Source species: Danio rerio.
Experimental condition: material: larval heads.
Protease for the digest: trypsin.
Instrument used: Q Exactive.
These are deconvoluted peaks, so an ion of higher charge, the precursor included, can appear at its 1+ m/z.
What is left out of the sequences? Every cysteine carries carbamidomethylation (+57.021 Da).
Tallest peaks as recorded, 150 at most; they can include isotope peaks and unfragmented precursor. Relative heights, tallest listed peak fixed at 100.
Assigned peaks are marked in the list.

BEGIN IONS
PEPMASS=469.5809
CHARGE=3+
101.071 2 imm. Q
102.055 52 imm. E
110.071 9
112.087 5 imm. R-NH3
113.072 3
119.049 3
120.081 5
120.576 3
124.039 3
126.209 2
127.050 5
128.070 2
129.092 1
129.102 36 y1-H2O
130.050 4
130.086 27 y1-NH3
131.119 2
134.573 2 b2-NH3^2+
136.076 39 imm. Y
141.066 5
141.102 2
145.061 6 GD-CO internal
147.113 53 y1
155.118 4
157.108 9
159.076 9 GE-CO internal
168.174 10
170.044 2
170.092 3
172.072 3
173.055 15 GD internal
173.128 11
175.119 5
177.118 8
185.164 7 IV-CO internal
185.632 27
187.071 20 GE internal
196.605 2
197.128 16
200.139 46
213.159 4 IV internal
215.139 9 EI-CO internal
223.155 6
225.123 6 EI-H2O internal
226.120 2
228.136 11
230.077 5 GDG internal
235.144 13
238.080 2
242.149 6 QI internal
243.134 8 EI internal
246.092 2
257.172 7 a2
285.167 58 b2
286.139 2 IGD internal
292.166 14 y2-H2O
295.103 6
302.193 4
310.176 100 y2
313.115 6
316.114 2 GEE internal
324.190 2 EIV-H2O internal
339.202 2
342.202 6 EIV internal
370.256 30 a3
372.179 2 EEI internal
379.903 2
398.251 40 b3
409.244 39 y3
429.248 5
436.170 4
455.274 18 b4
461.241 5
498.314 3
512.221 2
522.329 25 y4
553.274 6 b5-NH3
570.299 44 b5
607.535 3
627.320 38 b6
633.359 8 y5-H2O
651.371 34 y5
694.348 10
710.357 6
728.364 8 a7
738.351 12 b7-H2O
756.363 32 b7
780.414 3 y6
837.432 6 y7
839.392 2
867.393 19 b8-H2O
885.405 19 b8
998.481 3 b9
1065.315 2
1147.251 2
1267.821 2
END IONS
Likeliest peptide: RQIGDGEEIVYK (99%)
PTMs: none
Chemical formula: C61H99N17O21
Monoisotopic mass: 1405.7201 Da
Explained intensity: 75%
Bonds covered: 10 of 11
Species: Danio rerio
Stretches of unproven order: R1-Q2